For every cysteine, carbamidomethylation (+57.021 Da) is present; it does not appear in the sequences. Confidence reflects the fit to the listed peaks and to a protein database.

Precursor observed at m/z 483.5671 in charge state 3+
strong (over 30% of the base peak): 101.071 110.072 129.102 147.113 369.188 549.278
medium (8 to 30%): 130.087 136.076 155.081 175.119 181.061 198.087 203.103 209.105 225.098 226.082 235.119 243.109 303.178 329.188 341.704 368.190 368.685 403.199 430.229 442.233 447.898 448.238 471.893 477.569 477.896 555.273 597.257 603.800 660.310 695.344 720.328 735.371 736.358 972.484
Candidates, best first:
* QNPHHVHEWHK (near certain, 99%)
Elemental formula: C65H89N23O16 | Calculated monoisotopic mass: 1447.6858 Da | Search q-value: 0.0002 | Taxon: Homo sapiens | Measured neutral mass: 1447.679 Da | Residues the ladder does not order: Q1-N2, H5-V6, H7-H10
Fragment matches: 147.113: y1 +K, 736.358: y5, 972.484: y7 +HV, 555.273: y8^2+ +H, 603.800: y9^2+ +P, 243.109: b2 +QN, 129.102: y1-H2O, 130.087: y1-NH3, 225.098: b2-H2O, 226.082: b2-NH3, 597.257: b5-NH3, 695.344: b6-H2O, 101.071: a1, 477.569: prec-H2O^3+, 477.896: prec-NH3^3+, 235.119: int(PH), 110.072: Imm-H

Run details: Taxon: Homo sapiens. The study examines how H3.3K27M oncohistones drive CREB5/ID1 expression to sustain stem-like states in diffuse intrinsic pontine glioma (DIPG) cells, and how CREB5 works with the chromatin remodeler BRG1. This dataset is an anti-Flag immunoprecipitation mass spectrometry experiment in DIPG cells, comparing a Flag-tagged bait with an empty vector control. Proteolysis: trypsin. MS2 spectra: HCD, acquired on Q Exactive HF.